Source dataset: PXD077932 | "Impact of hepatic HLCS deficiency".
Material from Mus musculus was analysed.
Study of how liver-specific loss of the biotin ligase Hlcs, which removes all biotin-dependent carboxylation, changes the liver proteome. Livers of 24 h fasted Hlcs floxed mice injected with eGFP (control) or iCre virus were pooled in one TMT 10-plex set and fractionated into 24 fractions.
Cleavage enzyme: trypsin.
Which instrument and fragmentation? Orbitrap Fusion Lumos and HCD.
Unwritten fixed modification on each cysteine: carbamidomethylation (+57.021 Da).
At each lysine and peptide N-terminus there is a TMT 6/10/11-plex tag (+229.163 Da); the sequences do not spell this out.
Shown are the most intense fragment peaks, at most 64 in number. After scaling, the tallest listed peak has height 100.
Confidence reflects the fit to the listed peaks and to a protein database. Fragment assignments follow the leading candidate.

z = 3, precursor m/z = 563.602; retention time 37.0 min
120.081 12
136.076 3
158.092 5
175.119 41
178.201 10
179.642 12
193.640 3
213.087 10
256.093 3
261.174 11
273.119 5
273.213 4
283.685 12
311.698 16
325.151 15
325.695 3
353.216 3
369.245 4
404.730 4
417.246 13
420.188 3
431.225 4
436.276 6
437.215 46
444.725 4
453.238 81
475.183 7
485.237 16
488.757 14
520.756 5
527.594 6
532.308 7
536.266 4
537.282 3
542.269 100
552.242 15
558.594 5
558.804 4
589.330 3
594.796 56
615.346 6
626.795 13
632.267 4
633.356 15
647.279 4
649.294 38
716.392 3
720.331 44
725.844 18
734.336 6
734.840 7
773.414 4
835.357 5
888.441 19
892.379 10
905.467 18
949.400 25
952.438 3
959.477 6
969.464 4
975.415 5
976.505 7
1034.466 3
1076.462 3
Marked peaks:
* 120.081 = imm F
* 136.076 = imm Y
* 158.092 = y1-NH3
* 175.119 = y1
* 193.640 = b1 2+
* 273.119 = y2-NH3
* 325.151 = y5 2+
* 325.695 = b3 2+
* 420.188 = y3-NH3
* 437.215 = y3
* 475.183 = int(PDFD)
* 485.237 = b6 2+
* 520.756 = b7 2+
* 532.308 = b2-NH3
* 542.269 = p-CH4SO 3+
* 552.242 = y4
* 626.795 = b9 2+
* 632.267 = y5-NH3
* 633.356 = b3-NH3
* 649.294 = y5
* 720.331 = y6
* 835.357 = y7
* 892.379 = y8
* 905.467 = b6-CH4SO
* 952.438 = b6-NH3
* 969.464 = b6
* 975.415 = y9-CH4SO
* 976.505 = b7-CH4SO
* 1076.462 = y10-CH4SO
Candidate peptides:
- RYTM(ox)GDAPDFDR 99%
Molecular formula: C69[13C]4H110N19[15N]O24S; Calculated monoisotopic mass: 1687.7827 Da; Intensity explained: 54%; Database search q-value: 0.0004; Neutral mass: 1687.784 Da; Order taken from the database: Y2-T3, F10-D11